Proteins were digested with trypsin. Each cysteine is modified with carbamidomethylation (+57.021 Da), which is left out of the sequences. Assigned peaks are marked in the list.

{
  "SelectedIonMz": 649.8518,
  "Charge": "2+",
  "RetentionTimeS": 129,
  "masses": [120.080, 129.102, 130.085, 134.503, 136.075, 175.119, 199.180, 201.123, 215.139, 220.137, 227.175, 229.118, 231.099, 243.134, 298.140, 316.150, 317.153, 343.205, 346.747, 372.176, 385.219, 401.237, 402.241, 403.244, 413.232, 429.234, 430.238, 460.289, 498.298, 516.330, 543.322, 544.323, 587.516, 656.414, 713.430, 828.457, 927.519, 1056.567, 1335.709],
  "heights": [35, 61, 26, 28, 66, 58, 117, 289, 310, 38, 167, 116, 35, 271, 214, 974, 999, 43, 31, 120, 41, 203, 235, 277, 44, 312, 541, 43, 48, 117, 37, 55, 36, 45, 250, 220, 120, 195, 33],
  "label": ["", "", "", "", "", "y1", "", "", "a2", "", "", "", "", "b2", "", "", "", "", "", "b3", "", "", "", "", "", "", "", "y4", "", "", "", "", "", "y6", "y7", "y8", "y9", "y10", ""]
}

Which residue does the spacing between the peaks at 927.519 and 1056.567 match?
Gap: 129.048 | Match: glutamate (E) | Residue mass: 129.043

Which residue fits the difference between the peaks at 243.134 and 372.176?
Gap of 129.042 observed, consistent with residue mass 129.043 for glutamate (E).

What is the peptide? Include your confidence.
#1 IEEVDGPVSVVR (99%)